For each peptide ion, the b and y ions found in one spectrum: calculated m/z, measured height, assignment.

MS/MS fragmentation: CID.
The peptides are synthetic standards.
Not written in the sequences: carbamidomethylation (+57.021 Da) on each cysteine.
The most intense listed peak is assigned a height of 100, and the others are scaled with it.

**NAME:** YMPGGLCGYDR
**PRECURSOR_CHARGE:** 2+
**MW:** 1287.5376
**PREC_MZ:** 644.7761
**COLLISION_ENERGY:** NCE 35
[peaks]
'295.111' '3.0' <b2> | '497.724' '100.0' <y9++> | '510.231' '1.0' <y4> | '563.244' '1.0' <y10++> | '619.291' '1.0' <b6> | '670.261' '3.0' <y5> | '840.367' '1.0' <y7> | '897.388' '2.0' <y8> |
'994.441' '23.0' <y9>

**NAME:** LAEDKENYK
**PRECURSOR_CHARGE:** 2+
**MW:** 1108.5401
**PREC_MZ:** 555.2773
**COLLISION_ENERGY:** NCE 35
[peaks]
'185.128' '19.0' <b2> | '310.176' '8.0' <y2> | '314.171' '7.0' <b3> | '341.182' '3.0' <y5++> | '398.695' '9.0' <y6++> | '424.219' '15.0' <y3> | '429.198' '14.0' <b4> | '463.217' '36.0' <y7++> |
'482.225' '2.0' <b8++> | '498.735' '100.0' <y8++> | '681.357' '29.0' <y5> | '686.336' '8.0' <b6> | '796.384' '38.0' <y6> | '800.378' '8.0' <b7> | '925.426' '45.0' <y7> | '963.442' '14.0' <b8> |
'996.463' '8.0' <y8>

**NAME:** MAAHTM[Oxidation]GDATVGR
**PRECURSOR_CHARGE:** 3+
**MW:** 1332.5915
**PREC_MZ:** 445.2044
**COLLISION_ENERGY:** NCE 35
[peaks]
'175.119' '7.0' <y1> | '203.085' '7.0' <b2> | '216.632' '1.0' <y4++> | '232.140' '7.0' <y2> | '252.150' '1.0' <y5++> | '330.136' '5.0' <b6++> | '331.209' '17.0' <y3> | '358.646' '1.0' <b7++> |
'411.181' '3.0' <b4> | '411.692' '2.0' <y8++> | '416.160' '22.0' <b8++> | '432.257' '21.0' <y4> | '451.678' '1.0' <b9++> | '462.216' '3.0' <y9++> | '502.202' '8.0' <b10++> | '503.294' '13.0' <y5> |
'530.746' '2.0' <y10++> | '566.264' '49.0' <y11++> | '601.783' '100.0' <y12++> | '618.321' '2.0' <y6> | '675.342' '5.0' <y7> | '831.312' '2.0' <b8> | '902.349' '2.0' <b9>

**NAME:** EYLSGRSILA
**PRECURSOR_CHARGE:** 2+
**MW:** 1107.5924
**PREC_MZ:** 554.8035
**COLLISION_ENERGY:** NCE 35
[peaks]
'203.139' '34.6' <y2> | '293.113' '16.1' <b2> | '352.208' '2.5' <y7++> | '403.255' '2.5' <y4> | '406.197' '7.4' <b3> | '408.751' '12.3' <y8++> | '453.738' '12.3' <b8++> | '490.282' '1.2' <y9++> |
'493.229' '3.7' <b4> | '510.280' '100.0' <b9++> | '616.378' '23.5' <y6> | '703.410' '44.4' <y7> | '706.352' '2.5' <b6> | '793.384' '1.2' <b7> | '816.494' '23.5' <y8> | '906.468' '39.5' <b8>

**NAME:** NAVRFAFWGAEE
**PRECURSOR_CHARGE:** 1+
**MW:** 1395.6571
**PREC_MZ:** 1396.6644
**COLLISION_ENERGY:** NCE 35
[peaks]
'441.257' '4.0' <b4> | '588.325' '2.0' <b5> | '591.241' '4.0' <y5> | '659.362' '4.0' <b6> | '738.309' '2.0' <y6> | '806.431' '8.0' <b7> | '809.346' '2.0' <y7> | '956.415' '2.0' <y8> |
'992.510' '8.0' <b8> | '1049.532' '8.0' <b9> | '1112.516' '10.0' <y9> | '1120.569' '13.0' <b10> | '1211.584' '17.0' <y10> | '1249.611' '100.0' <b11> | '1282.621' '9.0' <y11>

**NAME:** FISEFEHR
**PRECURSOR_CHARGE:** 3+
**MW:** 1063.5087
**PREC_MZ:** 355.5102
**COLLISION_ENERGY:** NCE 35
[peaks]
'261.160' '12.0' <b2> | '294.648' '2.0' <y4++> | '312.178' '2.0' <y2> | '402.685' '100.0' <y6++> | '459.227' '12.0' <y7++> | '588.289' '2.0' <y4>

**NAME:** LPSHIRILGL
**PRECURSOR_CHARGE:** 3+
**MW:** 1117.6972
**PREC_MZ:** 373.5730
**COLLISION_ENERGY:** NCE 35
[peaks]
'132.102' '2.0' <y1> | '189.123' '2.0' <y2> | '352.714' '1.0' <b6++> | '409.256' '5.0' <b7++> | '411.271' '2.0' <y7++> | '435.235' '1.0' <b4> | '454.787' '7.0' <y8++> | '465.798' '9.0' <b8++> |
'494.309' '27.0' <b9++> | '503.314' '100.0' <y9++> | '571.393' '1.0' <y5>